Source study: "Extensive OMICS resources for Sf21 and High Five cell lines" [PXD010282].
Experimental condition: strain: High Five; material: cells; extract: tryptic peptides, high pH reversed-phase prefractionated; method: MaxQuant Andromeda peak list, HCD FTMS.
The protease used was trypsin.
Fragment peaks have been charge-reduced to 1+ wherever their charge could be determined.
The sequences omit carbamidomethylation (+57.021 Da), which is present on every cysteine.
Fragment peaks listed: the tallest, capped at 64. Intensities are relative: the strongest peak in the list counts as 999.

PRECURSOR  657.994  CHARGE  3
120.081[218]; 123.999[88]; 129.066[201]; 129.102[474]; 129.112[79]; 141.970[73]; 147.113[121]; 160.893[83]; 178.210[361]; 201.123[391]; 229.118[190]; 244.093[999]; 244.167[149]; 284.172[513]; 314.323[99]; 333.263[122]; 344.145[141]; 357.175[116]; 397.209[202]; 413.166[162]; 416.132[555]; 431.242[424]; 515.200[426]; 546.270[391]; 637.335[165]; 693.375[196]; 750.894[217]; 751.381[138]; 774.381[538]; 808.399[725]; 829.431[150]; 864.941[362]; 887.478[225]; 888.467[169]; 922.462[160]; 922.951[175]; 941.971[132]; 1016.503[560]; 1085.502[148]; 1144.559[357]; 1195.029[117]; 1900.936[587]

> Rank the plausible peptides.
AGDLDDLKQELDIDFHK
Probability correct: 0.99

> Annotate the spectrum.
m/z 120.081: F immonium
m/z 129.066: b2
m/z 129.102: y1-H2O
m/z 147.113: y1
m/z 201.123: internal DL-CO
m/z 229.118: internal DL
m/z 244.093: b3
m/z 284.172: y2
m/z 344.145: internal DLD
m/z 357.175: b4
m/z 431.242: y3
m/z 546.270: y4
m/z 693.375: y11^2
m/z 750.894: y12^2
m/z 774.381: y6
m/z 808.399: y13^2
m/z 864.941: y14^2
m/z 887.478: y7
m/z 922.462: y15^2
m/z 941.971: y16-H2O^2
m/z 1016.503: y8
m/z 1085.502: b10
m/z 1144.559: y9
m/z 1900.936: y16

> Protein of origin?
Sodium/potassium-transporting ATPase subunit alpha (LOC118275707, A0A9R0DDX5, Spodoptera frugiperda), residues 47 to 63 (not unique: other genes encoding it, 2).

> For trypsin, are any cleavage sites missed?
1 missed: after K8.

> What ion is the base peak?
What appears at m/z 244.093 is b3, namely the first 3 residues (AGD), charge 1+.